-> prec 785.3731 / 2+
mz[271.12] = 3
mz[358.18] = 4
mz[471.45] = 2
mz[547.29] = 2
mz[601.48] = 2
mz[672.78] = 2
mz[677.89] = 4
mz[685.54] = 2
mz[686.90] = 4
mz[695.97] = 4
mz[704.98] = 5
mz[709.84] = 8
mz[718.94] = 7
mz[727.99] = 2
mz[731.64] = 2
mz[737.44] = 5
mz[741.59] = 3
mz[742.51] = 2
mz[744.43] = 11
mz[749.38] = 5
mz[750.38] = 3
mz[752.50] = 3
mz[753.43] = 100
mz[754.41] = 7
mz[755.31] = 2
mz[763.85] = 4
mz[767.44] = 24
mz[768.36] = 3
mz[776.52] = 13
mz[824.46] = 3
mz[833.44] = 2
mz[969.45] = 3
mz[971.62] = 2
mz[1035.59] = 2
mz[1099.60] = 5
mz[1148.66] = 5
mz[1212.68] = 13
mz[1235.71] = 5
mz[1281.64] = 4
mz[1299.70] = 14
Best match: (tmt)-SFSSVSM(ox)QLSHD
Estimated confidence: 99%
PTMs: a TMT 6/10/11-plex tag on the N-terminus and oxidation on M7; Molecular formula: C63[13C]4H105N16[15N]O24S; Mass error: -1.7 ppm; Share of listed intensity explained: 30%; Source protein: Caveolin-2 (Cav2, Q9WVC3); Residues: 151-162; Organism: Mus musculus; Neutral mass: 1568.732 Da
Assigned peaks:
| m/z | ion |
|---|---|
| 271.12 | y2 +HD |
| 358.18 | y3 +S |
| 833.44 | y7 |
| 737.44 | b5 |
| 824.46 | b6 +S |
| 971.62 | b7 +M(ox) |
| 1099.60 | b8 +Q |
| 1212.68 | b9 +L |
| 1299.70 | b10 +S |
| 718.94 | b11^2 +H |
| 1235.71 | y11-H2O |
| 1281.64 | b10-H2O |
| 709.84 | b11-H2O^2 |
| 776.52 | prec-H2O^2 |

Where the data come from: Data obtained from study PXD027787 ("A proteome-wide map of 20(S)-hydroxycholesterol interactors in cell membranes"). Source species: Mus musculus. Recorded for this sample: strain: NIH3T3; material: cell lysate; extract: biotinylated 20(S)-hydroxycholesterol probe pulldown; method: TMT6plex labelling, real-time search. The protein sample was treated with trypsin for digestion. The data were collected using CID fragmentation. Fragment tolerance: 0.5 m/z.